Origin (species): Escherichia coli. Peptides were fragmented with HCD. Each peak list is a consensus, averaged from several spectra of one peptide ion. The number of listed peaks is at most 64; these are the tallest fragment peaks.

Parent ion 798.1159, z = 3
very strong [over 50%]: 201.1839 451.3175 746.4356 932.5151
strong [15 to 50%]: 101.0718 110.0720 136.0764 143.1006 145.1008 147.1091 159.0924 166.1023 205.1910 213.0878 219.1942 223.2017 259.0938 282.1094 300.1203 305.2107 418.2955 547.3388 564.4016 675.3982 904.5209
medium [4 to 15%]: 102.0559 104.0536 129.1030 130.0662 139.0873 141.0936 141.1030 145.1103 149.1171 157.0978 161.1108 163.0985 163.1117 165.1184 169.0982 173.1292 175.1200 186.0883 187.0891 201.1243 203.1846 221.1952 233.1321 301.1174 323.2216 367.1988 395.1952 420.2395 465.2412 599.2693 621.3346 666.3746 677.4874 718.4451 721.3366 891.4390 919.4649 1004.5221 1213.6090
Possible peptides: {"(+304.21)-LEQAWPDSLADGQLIK(+304.21)": 0.99}
Matched intensity: 45%
Protein's organism: Escherichia coli
Order not fixed by the main ion series: P6-Q13
Assignments: y1 451.3175, y2 564.4016, y3 677.4874, b1 418.2955, b2 547.3388, b3 675.3982, b4 746.4356, b5 932.5151, b8-H2O 1213.6090, a4 718.4451, a5 904.5209, internal PDS-H2O 282.1094, internal PDS 300.1203, internal DGQ 301.1174, internal PDSLAD 599.2693, Imm-Q 101.0718, Imm-E 102.0559, Imm-W 159.0924, intact tag 305.2107